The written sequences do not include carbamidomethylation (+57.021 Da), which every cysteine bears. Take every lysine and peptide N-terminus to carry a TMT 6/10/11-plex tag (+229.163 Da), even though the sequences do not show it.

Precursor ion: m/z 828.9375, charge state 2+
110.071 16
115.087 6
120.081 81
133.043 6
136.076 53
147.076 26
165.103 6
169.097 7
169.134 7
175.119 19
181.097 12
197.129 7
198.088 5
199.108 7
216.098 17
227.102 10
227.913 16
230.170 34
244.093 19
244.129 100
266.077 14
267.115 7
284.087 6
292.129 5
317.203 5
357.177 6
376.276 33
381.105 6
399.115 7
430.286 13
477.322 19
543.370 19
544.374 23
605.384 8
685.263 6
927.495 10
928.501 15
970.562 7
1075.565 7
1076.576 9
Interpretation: SLLPGDDFIPEPQ (0.99)
Mass error: -0.3 ppm
Matched intensity: 44%
Backbone bonds with an ion: 6 of 12
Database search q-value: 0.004
Organism: Homo sapiens
Precursor neutral mass: 1655.860 Da
Specificity: one end was not made by the enzyme
Order taken from the database: P4-D7, F8-E11
Peak identities:
110.071 16 unknown
115.087 6 unknown
120.081 81 imm F
133.043 6 unknown
136.076 53 unknown
147.076 26 y1
165.103 6 unknown
169.097 7 unknown
169.134 7 unknown
175.119 19 unknown
181.097 12 unknown
197.129 7 unknown
198.088 5 unknown
199.108 7 unknown
216.098 17 unknown
227.102 10 y2-NH3
227.913 16 unknown
230.170 34 whole tag
244.093 19 unknown
244.129 100 y2
266.077 14 unknown
267.115 7 unknown
284.087 6 unknown
292.129 5 unknown
317.203 5 b1
357.177 6 unknown
376.276 33 unknown
381.105 6 unknown
399.115 7 unknown
430.286 13 b2
477.322 19 unknown
543.370 19 b3
544.374 23 unknown
605.384 8 unknown
685.263 6 unknown
927.495 10 b7
928.501 15 unknown
970.562 7 unknown
1075.565 7 unknown
1076.576 9 unknown

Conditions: This sample is of Homo sapiens origin. The study asks how N-glycosylation and ER quality control factors limit plasma membrane trafficking of PMP22 and its Charcot-Marie-Tooth disease variants. Myc-tagged wild type, glycosylation-deficient N41Q and unstable L16P PMP22 were expressed in HEK293 cells and co-immunoprecipitated with anti-myc beads; interacting proteins were quantified by TMT 6-plex against mock (untagged) controls. Proteins were cut into peptides with trypsin. Fragmented using HCD.